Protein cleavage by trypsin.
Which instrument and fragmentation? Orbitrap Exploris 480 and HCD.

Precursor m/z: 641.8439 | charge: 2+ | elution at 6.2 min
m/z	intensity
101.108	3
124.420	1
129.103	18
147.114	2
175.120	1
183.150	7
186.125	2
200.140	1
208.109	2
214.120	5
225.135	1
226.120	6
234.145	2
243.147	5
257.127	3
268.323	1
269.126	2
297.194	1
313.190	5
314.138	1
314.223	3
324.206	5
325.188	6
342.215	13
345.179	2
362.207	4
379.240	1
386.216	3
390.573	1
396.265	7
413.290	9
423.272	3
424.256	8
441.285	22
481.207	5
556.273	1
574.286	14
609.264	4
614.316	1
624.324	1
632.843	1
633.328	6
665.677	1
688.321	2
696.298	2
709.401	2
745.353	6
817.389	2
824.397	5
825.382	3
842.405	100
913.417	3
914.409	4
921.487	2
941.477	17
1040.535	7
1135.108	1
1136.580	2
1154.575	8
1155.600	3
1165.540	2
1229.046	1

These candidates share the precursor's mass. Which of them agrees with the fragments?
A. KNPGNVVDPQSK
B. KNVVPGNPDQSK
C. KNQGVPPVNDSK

Final answer: B, KNVVPGNPDQSK. Compare the matched b and y ions: 10 for A, 16 for B and 6 for C.

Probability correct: 0.99
Peak labels: 101.11 [a1]; 129.10 [y1-H2O]; 147.11 [y1]; 186.13 [int NV-CO]; 214.12 [int NV]; 225.14 [b2-H2O]; 226.12 [b2-NH3]; 234.15 [y2]; 243.15 [b2]; 269.13 [int PGN]; 313.19 [int NVV]; 314.22 [a3]; 324.21 [b3-H2O]; 325.19 [b3-NH3]; 342.22 [b3]; 345.18 [y3-NH3]; 362.21 [y3]; 413.29 [a4]; 423.27 [b4-H2O]; 424.26 [b4-NH3]; 441.29 [b4]; 481.21 [int PGNPD]; 556.27 [y5-H2O]; 574.29 [y5]; 609.26 [int PGNPDQ]; 632.84 [prec-H2O++]; 633.33 [prec-NH3++]; 688.32 [y6]; 709.40 [b7]; 745.35 [y7]; 824.40 [y8-H2O]; 825.38 [y8-NH3]; 842.41 [y8]; 921.49 [b9]; 941.48 [y9]; 1040.54 [y10]; 1136.58 [b11]; 1154.58 [y11]